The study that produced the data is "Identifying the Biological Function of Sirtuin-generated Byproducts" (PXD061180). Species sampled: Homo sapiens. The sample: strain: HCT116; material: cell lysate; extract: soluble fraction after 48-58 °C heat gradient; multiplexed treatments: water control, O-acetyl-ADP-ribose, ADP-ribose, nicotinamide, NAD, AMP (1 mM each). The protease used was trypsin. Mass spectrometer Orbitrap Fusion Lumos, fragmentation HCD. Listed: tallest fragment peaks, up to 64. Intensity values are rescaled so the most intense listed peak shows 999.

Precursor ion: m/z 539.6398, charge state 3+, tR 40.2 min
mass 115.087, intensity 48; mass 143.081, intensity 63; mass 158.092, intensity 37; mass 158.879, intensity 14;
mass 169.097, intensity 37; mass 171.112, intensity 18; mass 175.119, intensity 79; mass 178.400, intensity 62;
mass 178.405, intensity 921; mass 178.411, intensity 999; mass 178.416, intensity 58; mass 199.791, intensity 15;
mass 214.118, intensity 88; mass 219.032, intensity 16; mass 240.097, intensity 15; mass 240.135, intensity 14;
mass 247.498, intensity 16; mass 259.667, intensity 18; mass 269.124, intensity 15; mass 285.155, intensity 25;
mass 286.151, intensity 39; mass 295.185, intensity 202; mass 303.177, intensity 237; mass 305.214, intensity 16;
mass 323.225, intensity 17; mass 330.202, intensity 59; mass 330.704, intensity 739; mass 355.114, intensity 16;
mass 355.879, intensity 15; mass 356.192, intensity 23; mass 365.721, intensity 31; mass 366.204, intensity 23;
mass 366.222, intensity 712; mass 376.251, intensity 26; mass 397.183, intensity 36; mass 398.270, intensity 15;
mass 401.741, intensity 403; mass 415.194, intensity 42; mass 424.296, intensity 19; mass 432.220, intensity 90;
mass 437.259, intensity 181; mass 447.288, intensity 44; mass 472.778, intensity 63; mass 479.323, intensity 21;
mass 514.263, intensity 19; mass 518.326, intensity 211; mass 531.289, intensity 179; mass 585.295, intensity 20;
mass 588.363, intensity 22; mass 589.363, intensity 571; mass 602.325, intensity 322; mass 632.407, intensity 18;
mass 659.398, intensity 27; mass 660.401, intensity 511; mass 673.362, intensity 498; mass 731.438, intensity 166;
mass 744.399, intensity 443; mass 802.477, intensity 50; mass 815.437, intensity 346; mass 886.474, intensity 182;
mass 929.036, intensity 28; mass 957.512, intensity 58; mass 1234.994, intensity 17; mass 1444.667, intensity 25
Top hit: [+304.2071]-AAAAAAAAAAAVEQR [very high, 99%]
Modifications: a TMTpro tag on the N-terminus
Chemical formula: C62[13C]7H118N20[15N]2O22
Calculated monoisotopic mass: 1615.8967 Da
Precursor mass error: +0.6 ppm
Explained intensity: 48%
Backbone bonds with an ion: 14 of 14
From protein: Probable E3 ubiquitin-protein ligase IRF2BPL (IRF2BPL, Q9H1B7)
Organism: Homo sapiens
Measured neutral mass: 1615.898 Da
Cleavage: one end was not made by the enzyme
Stretches of unproven order: none
Annotated peaks:
115.087	int. AA-CO
143.081	int. AA
158.092	y1-NH3
171.112	int. AV
175.119	y1
214.118	int. AAA
285.155	int. AAAA
286.151	y2-NH3
303.177	y2
305.214	whole tag
376.251	b1
415.194	y3-NH3
432.220	y3
447.288	b2
514.263	y4-NH3
518.326	b3
531.289	y4
585.295	y5-NH3
589.363	b4
602.325	y5
632.407	a5
660.401	b5
673.362	y6
731.438	b6
744.399	y7
802.477	b7
815.437	y8
886.474	y9
957.512	y10